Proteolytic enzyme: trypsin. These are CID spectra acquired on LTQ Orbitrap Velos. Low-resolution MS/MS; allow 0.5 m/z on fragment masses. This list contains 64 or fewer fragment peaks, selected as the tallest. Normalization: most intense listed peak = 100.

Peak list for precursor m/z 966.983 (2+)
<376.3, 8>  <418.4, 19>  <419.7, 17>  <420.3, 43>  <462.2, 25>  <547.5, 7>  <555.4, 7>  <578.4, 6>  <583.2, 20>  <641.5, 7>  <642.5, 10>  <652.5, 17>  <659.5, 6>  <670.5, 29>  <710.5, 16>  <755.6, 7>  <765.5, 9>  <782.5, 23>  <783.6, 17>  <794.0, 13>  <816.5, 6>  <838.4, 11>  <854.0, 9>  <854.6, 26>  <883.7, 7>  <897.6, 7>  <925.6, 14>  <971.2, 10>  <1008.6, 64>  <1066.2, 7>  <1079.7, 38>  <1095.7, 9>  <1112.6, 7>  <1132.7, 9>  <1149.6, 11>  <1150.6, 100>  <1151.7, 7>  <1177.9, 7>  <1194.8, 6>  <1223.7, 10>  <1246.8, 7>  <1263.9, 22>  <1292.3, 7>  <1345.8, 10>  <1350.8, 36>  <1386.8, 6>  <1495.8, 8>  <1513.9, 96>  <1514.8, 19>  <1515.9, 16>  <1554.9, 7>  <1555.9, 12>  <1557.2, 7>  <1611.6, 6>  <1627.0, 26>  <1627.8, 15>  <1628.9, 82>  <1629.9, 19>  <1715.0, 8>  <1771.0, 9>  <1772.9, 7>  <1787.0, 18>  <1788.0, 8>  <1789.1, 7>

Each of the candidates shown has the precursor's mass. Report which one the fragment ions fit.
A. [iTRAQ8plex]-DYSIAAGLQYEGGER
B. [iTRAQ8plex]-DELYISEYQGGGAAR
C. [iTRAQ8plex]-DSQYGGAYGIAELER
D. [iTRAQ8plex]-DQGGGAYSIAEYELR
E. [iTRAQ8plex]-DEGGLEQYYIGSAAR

[iTRAQ8plex]-DYSIAAGLQYEGGER, labeled A. How many b and y ions match? 22 for A, 2 for B, 3 for C, 2 for D and 2 for E.

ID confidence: confident
Annotation: 1150.6 [y11], 1513.9 [y14], 1008.6 [y9], 420.3 [b1], 1079.7 [y10], 1350.8 [y13], 670.5 [b3], 854.6 [b5], 1263.9 [y12], 1514.8 [y14 13C], 418.4 [y4], 652.5 [b3-H2O], 783.6 [b4], 710.5 [y6], 925.6 [b6], 1555.9 [b12-NH3], 838.4 [y7], 1223.7 [b9], 642.5 [a3], 1095.7 [b8], 1132.7 [y11-H2O], 765.5 [b4-H2O], 1495.8 [y14-H2O], 1246.8 [y12-NH3], 1554.9 [b12-H2O], 555.4 [a2], 755.6 [a4], 897.6 [a6], 1151.7 [y11 13C], 547.5 [y5], 1386.8 [b10]